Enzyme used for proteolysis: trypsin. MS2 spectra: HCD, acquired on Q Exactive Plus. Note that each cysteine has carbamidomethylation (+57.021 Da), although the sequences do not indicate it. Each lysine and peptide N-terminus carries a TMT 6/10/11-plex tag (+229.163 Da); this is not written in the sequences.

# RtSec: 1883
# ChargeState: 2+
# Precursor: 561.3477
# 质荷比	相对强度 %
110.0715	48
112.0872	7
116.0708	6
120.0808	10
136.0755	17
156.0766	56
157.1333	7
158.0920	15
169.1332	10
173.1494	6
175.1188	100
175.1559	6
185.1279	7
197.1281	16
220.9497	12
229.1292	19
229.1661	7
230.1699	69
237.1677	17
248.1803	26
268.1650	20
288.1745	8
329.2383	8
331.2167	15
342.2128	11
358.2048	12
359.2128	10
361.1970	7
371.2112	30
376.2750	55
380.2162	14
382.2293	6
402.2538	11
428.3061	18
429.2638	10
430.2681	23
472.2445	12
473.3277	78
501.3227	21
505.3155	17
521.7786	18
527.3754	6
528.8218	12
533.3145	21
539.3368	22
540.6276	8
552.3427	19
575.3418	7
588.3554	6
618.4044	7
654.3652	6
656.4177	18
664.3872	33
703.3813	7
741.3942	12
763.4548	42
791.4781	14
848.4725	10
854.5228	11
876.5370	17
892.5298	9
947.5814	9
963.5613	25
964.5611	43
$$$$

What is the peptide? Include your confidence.
TAVYVLAR (confidence 99%)

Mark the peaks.
175.1188 -> y(1) | 473.3277 -> a(3) | 230.1699 -> intact tag | 763.4548 -> b(5) | 664.3872 -> b(4) | 501.3227 -> b(3) | 552.3427 -> precursor-H2O²⁺ | 229.1292 -> y(2)-NH3 | 876.5370 -> b(6) | 136.0755 -> imm(Y) | 331.2167 -> b(1) | 158.0920 -> y(1)-NH3 | 791.4781 -> y(7) | 402.2538 -> b(2) | 342.2128 -> y(3)-NH3 | 947.5814 -> b(7) | 112.0872 -> imm(R-NH3)

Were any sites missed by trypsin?
Missed sites: 0.

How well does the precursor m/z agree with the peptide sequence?
Theoretical m/z = 561.3476, thus error = +0.1 ppm.

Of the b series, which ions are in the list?
b1, b2, b3, b4, b5, b6 and b7.

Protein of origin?
Na(+)/H(+) antiporter subunit D (DQK91_03440, A0A6P1ZK96), residues 230 to 237.